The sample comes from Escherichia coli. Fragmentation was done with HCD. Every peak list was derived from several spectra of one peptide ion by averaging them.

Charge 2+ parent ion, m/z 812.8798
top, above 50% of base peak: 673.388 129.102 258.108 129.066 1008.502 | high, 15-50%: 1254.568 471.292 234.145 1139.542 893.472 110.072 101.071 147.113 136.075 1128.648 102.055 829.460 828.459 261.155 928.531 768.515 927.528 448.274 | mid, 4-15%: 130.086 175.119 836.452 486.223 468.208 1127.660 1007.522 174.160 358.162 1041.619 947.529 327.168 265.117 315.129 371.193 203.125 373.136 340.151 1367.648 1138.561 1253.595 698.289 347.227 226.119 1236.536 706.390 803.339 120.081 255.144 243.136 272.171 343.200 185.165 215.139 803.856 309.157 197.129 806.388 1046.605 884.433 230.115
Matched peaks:
mz,ion
147.11,y1
234.15,y2
347.23,y3
448.27,y4
673.39,y6
836.45,y7
893.47,y8
1008.50,y9
1139.54,y10
1254.57,y11
1367.65,y12
129.07,b2
258.11,b3
371.19,b4
486.22,b5
129.10,y1-H2O
130.09,y1-NH3
468.21,b5-H2O
101.07,a2
230.12,a3
343.20,a4
197.13,internal-TI-H2O
215.14,internal-TI
226.12,internal-PQ
243.14,internal-EL
309.16,internal-PQT-H2O
327.17,internal-PQT
340.15,internal-ELD-H2O
358.16,internal-ELD
102.06,imm. E
136.08,imm. Y
Top candidate: GAELDMN[Deamidated]GYPQTISK
Probability: 99%
Next best: -
Mods: deamidation on N7
Explained intensity: 65%
Cleavages seen: 12 of 14